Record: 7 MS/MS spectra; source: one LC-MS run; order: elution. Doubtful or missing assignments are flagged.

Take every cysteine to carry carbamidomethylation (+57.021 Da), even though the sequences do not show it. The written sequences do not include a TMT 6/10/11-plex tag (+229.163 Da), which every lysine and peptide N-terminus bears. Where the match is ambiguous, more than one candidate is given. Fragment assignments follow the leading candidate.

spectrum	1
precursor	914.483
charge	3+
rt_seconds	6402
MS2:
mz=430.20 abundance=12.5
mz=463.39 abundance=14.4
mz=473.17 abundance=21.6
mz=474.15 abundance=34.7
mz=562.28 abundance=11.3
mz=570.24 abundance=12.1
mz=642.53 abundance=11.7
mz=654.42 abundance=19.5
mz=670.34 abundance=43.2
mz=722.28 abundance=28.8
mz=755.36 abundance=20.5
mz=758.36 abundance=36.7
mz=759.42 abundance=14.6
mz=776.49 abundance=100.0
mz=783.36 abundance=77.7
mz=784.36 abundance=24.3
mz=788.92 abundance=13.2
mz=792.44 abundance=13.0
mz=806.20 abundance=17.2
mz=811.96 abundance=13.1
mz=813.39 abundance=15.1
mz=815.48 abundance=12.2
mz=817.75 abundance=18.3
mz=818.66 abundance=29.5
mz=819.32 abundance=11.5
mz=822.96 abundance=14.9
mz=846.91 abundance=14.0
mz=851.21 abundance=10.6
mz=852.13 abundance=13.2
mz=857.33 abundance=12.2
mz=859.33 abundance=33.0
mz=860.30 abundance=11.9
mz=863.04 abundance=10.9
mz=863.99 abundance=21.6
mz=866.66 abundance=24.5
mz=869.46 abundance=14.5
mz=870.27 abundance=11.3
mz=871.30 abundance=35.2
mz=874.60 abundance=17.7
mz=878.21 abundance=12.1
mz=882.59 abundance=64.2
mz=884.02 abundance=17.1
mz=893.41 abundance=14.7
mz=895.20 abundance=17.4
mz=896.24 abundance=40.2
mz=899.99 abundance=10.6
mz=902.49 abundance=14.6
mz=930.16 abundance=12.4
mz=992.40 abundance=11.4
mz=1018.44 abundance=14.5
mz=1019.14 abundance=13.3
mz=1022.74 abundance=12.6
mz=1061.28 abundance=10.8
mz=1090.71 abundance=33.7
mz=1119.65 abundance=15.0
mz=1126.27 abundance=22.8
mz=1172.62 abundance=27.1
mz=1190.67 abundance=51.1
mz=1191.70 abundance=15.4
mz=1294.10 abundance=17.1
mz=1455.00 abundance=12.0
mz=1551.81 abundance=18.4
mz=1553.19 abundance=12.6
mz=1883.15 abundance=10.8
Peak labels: y2+ +SK 463.39, y3+ +V 562.28, y4+ +C 722.28, y5+ +H 859.33, y12+ 1551.81, y12++ 776.49, y13++ +A 811.96, y16++ +LFT 992.40, b5+ 758.36, b6+ +L 871.30, b7+ +F 1018.44, b8+ +T 1119.65, b9+ +A 1190.67, b18++ 1090.71, y10-H2O++ 670.34, b9-H2O+ 1172.62, a2+ or y5++ 430.20, b5+ M+1 759.42, y5+ M+1 860.30, b9+ M+1 1191.70
Peptide matches:
* EVQGDLFTAPPNEALAHCVSK - 99%

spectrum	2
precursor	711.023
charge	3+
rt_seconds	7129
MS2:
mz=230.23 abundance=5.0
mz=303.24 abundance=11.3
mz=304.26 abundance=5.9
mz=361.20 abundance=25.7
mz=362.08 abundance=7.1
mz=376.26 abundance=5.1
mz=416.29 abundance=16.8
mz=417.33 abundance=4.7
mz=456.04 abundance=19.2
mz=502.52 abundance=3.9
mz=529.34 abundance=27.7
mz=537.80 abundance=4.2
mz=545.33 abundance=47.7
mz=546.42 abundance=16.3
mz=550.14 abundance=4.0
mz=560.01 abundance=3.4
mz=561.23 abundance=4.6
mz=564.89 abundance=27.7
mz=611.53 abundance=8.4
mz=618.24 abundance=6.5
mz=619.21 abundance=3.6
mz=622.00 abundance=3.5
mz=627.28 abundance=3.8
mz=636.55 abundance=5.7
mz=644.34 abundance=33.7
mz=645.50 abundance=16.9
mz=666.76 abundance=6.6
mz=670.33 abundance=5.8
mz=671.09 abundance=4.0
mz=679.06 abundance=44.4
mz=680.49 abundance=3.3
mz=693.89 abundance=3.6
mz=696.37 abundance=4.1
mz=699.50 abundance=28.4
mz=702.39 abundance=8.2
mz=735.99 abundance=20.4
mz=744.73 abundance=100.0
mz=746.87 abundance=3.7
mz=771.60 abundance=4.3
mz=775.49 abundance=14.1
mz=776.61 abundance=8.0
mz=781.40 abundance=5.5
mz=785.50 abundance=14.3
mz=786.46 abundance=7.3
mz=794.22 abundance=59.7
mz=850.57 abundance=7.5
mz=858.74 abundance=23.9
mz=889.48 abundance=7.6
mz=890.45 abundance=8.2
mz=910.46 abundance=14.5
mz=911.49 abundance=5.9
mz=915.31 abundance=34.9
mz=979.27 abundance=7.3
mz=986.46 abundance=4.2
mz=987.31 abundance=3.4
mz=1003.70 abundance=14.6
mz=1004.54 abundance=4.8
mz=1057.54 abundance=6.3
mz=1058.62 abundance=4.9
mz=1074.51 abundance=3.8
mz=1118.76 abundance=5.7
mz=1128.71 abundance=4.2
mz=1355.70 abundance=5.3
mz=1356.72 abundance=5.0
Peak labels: y2+ +QR 303.24, y3+ +I 416.29, y4+ +E 545.33, y5+ +V 644.34, y6+ +M 775.49, y7+ +N 889.48, y8+ +N 1003.70, y8++ 502.52, y9+ +A 1074.51, y9++ 537.80, y10++ +F 611.53, b1+ +M 361.20, b5+ 781.40, b6+ +E 910.46, b6++ 456.04, b7+ +F 1057.54, b8+ +A 1128.71, b8++ 564.89, b9++ +N 622.00, b10++ +N 679.06, b11++ +M 744.73, b12++ +V 794.22, b13++ +E 858.74, b14++ +I 915.31, y8-NH3+ 986.46, b1+ M+1 362.08, y3+ M+1 417.33, y4+ M+1 546.42, y5+ M+1 645.50, y6+ M+1 776.61, b6+ M+1 911.49, y8+ M+1 1004.54, b7+ M+1 1058.62
Peptide matches:
* MPPPEEFANNMVEIQR - 99%

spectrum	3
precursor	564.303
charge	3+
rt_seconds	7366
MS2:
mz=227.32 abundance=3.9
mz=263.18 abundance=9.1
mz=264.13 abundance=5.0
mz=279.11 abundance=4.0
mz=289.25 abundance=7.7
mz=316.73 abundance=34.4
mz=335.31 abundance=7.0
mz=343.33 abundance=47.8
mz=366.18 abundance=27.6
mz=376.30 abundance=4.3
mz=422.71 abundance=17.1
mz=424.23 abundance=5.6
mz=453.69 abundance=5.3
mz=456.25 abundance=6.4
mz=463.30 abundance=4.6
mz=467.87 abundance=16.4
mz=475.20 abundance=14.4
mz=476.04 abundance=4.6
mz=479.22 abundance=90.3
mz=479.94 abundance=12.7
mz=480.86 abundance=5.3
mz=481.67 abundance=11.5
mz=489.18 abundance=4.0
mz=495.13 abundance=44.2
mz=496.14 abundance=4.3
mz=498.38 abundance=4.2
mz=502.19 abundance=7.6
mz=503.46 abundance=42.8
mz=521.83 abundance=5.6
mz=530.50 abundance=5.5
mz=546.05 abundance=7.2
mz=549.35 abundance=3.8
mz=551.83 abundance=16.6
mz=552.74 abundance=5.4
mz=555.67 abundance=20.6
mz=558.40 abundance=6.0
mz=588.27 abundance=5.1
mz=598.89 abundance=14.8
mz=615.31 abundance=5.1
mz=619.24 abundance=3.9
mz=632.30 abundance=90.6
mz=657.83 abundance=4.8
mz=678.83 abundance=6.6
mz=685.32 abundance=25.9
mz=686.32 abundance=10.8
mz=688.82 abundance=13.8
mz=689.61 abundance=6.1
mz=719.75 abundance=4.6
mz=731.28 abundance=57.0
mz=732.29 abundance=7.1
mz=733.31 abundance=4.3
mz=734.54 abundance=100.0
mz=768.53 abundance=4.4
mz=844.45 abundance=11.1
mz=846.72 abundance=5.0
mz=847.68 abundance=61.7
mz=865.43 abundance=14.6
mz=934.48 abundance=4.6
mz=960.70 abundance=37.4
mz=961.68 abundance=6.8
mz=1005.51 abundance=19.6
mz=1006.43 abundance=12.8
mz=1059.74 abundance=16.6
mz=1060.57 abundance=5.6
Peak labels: y2+ +CR 335.31, y3+ +C 495.13, y4+ +H 632.30, y4++ 316.73, y5+ +V 731.28, y5++ 366.18, y6+ +L 844.45, y6++ 422.71, y7++ +I 479.22, b1+ +L 343.33, b4+ +IYD 734.54, b5+ +I 847.68, b6+ +L 960.70, b7+ +V 1059.74, b7++ 530.50, b8++ +H 598.89, y4-NH3+ 615.31, y3+ M+1 496.14, y5+ M+1 732.29, b6+ M+1 961.68, b7+ M+1 1060.57
Peptide matches:
* LIYDILVHCCR - 99%

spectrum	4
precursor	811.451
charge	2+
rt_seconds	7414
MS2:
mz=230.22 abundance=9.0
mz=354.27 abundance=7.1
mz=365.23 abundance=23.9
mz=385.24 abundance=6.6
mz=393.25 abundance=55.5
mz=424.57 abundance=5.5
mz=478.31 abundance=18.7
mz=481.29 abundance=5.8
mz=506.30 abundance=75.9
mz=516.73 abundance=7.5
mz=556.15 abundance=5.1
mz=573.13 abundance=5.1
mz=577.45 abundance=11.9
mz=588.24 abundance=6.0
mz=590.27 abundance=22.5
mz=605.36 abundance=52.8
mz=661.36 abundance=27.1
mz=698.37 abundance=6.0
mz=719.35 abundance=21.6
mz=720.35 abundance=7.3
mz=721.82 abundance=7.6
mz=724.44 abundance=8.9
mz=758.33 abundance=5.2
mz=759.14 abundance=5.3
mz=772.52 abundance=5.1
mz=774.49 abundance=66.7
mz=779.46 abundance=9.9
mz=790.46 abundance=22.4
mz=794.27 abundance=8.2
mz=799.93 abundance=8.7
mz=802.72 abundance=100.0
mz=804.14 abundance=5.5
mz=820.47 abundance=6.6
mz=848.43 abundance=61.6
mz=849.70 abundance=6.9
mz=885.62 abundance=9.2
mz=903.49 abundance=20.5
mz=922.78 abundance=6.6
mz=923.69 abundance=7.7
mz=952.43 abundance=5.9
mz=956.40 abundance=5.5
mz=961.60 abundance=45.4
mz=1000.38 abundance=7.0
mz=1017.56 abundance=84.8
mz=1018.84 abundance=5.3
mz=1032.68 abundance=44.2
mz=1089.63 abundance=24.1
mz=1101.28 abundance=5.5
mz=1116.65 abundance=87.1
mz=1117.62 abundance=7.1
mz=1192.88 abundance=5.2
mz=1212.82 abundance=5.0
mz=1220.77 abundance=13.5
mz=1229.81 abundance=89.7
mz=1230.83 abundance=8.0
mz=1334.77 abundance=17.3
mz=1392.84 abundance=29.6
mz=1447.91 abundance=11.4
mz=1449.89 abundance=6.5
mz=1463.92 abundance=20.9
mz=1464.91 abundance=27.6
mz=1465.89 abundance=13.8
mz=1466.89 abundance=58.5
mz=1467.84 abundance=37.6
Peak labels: y5+ 590.27, y6+ +A 661.36, y7+ +L 774.49, y8+ +E 903.49, y9+ +N 1017.56, y10+ +V 1116.65, y11+ +L 1229.81, b1+ +Y 393.25, b2+ +L 506.30, b3+ +V 605.36, b4+ +N 719.35, b5+ +E 848.43, b6+ +L 961.60, b7+ +A 1032.68, b8+ +G 1089.63, b9+ +M 1220.77, b10+ +N 1334.77, b11+ +I 1447.91, y3-NH3+ 385.24, a1+ 365.23, a2+ 478.31, a3+ 577.45, a5+ 820.47, precursor-H2O++ 802.72, b4+ M+1 720.35, y10+ M+1 1117.62, y11+ M+1 1230.83
Peptide matches:
* YLVNELAGMNIR - 99%

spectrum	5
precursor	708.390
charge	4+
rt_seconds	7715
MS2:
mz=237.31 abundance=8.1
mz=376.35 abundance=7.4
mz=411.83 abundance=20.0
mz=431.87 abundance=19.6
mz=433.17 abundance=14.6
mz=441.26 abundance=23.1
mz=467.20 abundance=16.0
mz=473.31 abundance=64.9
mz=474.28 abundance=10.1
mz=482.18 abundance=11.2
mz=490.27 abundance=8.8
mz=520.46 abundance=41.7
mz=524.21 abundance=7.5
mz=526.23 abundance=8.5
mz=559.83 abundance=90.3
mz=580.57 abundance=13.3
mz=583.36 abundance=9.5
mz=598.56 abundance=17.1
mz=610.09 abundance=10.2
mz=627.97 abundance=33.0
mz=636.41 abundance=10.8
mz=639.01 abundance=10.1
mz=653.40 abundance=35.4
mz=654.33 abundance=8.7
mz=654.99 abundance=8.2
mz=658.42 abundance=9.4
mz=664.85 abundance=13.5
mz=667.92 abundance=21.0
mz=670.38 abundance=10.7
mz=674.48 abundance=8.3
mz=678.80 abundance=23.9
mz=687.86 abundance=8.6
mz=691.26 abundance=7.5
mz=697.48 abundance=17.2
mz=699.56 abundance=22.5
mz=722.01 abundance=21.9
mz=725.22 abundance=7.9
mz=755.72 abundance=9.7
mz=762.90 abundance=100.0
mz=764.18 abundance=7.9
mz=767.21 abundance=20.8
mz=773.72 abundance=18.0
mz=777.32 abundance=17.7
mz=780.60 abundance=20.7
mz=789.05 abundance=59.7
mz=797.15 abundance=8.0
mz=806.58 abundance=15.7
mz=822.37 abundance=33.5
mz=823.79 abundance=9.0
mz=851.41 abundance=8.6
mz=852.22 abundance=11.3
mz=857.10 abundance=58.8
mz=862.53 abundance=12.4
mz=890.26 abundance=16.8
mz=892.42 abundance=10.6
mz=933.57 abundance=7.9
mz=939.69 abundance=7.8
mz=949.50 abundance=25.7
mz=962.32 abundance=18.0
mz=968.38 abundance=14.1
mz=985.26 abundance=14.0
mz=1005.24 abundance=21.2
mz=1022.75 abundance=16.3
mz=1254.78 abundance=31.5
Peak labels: y4+ 482.18, y5+ +T 583.36, y7+ +AA 725.22, y8+ +P 822.37, y8++ 411.83, y12+ 1254.78, y12++ 627.97, y13++ +K 806.58, y14++ +T 857.10, y15++ +A 892.42, y16++ +N 949.50, y17++ +A 985.26, b6+ 862.53, b7+ +A 933.57, b8++ +N 524.21, b9++ +A 559.83, b11++ +TK 789.05, b14++ +PGM(+15.99) 939.69, b15++ +M 1005.24, y6-H2O+ 636.41
Peptide matches:
* DFLSAVANATKPGM(+15.99)MPAATPLPR - 75%
* DFLSAVANATKPGMM(+15.99)PAATPLPR - 25%

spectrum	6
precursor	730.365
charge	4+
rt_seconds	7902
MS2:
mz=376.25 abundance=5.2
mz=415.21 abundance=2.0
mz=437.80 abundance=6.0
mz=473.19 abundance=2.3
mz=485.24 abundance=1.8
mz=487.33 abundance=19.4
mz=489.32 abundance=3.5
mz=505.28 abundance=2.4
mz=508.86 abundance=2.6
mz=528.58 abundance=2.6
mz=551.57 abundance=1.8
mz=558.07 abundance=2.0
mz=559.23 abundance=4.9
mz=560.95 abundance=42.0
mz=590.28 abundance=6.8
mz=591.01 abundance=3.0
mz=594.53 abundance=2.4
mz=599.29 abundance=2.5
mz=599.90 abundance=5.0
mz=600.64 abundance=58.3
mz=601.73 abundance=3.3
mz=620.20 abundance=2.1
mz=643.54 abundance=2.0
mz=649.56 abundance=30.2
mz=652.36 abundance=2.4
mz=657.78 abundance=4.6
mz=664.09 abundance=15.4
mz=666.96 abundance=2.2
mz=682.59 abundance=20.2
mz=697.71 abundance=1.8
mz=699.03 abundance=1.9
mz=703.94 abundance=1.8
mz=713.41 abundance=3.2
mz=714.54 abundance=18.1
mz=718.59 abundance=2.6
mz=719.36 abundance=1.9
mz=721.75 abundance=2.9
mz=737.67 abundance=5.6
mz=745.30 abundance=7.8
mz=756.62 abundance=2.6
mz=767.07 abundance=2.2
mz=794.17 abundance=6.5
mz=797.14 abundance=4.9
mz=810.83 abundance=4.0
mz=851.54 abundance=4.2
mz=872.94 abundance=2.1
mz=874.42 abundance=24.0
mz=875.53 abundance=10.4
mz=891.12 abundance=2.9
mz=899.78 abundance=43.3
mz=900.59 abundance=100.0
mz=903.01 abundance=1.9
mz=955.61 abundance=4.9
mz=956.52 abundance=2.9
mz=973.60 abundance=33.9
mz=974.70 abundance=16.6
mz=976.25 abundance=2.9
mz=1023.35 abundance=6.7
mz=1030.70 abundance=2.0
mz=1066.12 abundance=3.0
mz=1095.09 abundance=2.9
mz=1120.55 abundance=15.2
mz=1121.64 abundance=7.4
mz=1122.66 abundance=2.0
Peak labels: y1+ +K 376.25, y2+ +E 505.28, y7++ 590.28, y8++ +F 664.09, y11++ +DLF 851.54, y12++ +P 899.78, y12+++ 600.64, y13++ +M(+15.99) 973.60, y13+++ 649.56, y14+++ +V 682.59, b3+ +AEE 559.23, b4+ +W 745.30, b5+ +E 874.42, b7+ +VM(+15.99) 1120.55, b7++ 560.95, y2-H2O+ 487.33, y4-H2O+ 713.41, b10-H2O++ 714.54, b5+ M+1 875.53, b7+ M+1 1121.64
Peptide matches:
* AEEWEVM(+15.99)PDLFFYREPEEK - 99%

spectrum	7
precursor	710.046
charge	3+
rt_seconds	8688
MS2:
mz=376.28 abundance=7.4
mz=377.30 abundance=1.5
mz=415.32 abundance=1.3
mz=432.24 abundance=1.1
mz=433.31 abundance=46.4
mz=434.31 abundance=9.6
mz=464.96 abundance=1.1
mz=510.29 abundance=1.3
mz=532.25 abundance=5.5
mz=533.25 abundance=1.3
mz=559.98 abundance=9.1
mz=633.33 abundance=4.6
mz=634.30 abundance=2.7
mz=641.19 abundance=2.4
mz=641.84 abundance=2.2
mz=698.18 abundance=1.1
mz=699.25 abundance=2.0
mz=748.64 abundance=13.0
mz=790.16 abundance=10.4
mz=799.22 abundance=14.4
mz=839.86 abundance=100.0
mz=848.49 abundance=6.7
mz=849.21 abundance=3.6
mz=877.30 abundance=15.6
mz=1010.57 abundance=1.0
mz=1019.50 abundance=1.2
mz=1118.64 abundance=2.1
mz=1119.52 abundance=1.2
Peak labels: y1+ +K 376.28, y2+ +G 433.31, y3+ +V 532.25, y4+ +T 633.33, y7+ +YDV 1010.57, b7+ 1019.50, b8+ +V 1118.64, b8++ 559.98, b9++ +Y 641.19, b11++ +DV 748.64, b12++ +T 799.22, b13++ +V 848.49, b12-H2O++ 790.16, b13-H2O++ 839.86, b14++ or y13-H2O++ 877.30, y1+ M+1 377.30, y2+ M+1 434.31, y3+ M+1 533.25, b8+ M+1 1119.52
Peptide matches:
* GADLCCLVYDVTVGK - 90%

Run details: The origin of the sample is Paratrimastix pyriformis. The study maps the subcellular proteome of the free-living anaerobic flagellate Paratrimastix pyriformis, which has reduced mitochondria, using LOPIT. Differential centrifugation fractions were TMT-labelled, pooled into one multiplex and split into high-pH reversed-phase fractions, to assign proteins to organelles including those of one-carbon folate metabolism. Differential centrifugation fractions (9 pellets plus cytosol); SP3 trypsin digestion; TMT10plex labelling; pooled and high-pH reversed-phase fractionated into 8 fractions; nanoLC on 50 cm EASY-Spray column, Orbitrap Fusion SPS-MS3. Experimental condition: material: cells; tmt channels: differential centrifugation subcellular fractions (LOPIT). Proteolytic enzyme: trypsin. Instrument = Orbitrap Fusion; fragmentation = CID. Low-resolution MS/MS; allow 0.5 m/z on fragment masses.